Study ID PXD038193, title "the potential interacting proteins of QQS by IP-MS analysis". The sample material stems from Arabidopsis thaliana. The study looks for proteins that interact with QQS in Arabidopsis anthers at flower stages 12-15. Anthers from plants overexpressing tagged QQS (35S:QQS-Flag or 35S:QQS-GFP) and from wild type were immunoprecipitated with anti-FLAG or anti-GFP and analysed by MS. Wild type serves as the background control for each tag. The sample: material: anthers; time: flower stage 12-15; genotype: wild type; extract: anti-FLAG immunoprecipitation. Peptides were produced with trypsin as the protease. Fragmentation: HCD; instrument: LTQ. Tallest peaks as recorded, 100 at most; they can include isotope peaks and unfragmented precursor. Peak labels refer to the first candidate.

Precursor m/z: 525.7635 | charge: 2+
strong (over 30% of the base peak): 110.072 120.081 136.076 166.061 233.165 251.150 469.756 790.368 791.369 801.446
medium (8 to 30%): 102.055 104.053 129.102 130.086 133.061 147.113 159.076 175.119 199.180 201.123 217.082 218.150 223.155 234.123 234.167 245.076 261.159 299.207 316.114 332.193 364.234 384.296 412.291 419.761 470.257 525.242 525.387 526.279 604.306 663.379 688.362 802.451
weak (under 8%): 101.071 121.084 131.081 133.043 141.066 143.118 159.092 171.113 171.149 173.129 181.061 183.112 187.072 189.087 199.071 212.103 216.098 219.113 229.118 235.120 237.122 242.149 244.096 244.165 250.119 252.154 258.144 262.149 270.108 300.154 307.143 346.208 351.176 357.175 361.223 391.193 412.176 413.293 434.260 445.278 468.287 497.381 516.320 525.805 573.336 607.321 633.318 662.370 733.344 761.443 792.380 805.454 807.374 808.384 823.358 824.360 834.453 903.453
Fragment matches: y1 +R (175.119) | y2 +S (262.149) | y3 +V (361.223) | y5 +NE (604.306) | y6 +E (733.344) | y7 +G (790.368) | y8 +I (903.453) | b2 +FI (261.159) | y4-NH3++ (237.122) | a2 (233.165) | int IGE (300.154) | imm E (102.055) | imm F (120.081) | imm F M+1 (121.084) | a2 M+1 (234.167) | y7 M+1 (791.369)
Call: FIGENEVSR [0.99]
Theoretical neutral mass: 1049.5142 Da
Cleavages seen: 7 of 8
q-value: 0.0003
Source protein: (thale cress) hypothetical protein (At2g35605, A0A178VYP2)
Position in protein: 43-51
Protein's organism: Arabidopsis thaliana
Precursor neutral mass: 1049.512 Da
Cleavage: one end was not made by the enzyme
Order not shown by the fragments: N5-E6